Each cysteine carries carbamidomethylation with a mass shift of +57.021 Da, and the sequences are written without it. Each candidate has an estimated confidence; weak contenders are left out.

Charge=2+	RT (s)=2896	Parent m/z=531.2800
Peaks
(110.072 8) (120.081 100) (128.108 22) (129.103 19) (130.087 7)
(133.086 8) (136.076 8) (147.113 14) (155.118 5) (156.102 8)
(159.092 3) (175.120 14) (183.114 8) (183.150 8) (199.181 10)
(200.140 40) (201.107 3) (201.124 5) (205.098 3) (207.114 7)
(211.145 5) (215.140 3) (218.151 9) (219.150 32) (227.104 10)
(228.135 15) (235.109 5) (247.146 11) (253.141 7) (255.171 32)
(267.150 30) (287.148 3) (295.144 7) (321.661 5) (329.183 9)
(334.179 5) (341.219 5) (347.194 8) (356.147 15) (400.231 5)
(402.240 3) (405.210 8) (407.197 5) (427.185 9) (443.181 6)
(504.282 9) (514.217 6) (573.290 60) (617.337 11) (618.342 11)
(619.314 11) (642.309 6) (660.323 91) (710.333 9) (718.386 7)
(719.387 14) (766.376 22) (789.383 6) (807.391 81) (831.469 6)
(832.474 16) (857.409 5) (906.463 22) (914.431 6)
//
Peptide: [Acetyl]-IVFSPEEAK (almost certain, 99%)
Modifications: acetylation on the N-terminus
Formula: C49H76N10O16
Calculated monoisotopic mass: 1060.5441 Da
Precursor error: +1.3 ppm
Intensity explained: 68%
Backbone bonds with an ion: 7 of 8
Protein: Succinate--CoA ligase [ADP-forming] subunit beta, mitochondrial (SUCLA2, Q9P2R7)
Residues: 121-129
Order taken from the database: P5-E6
Ions assigned:
147.113,y1 +K
218.151,y2 +A
347.194,y3 +E
573.290,y5 +PE
287.148,y5 2+
660.323,y6 +S
807.391,y7 +F
906.463,y8 +V
156.102,b1 +[Acetyl]-I
255.171,b2 +V
402.240,b3 +F
129.103,y1-H2O
130.087,y1-NH3
200.140,y2-H2O
201.124,y2-NH3
329.183,y3-H2O
642.309,y6-H2O
321.661,y6-H2O 2+
789.383,y7-H2O
128.108,a1
207.114,FS-CO internal
219.150,VF-CO internal
227.104,PE internal
235.109,FS internal
247.146,VF internal
334.179,VFS internal
356.147,PEE internal
427.185,PEEA internal
443.181,SPEE internal
120.081,imm(F)

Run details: Sampled organism(s): Homo sapiens. The peptides result from digestion with trypsin. The peptide ions were fragmented by HCD.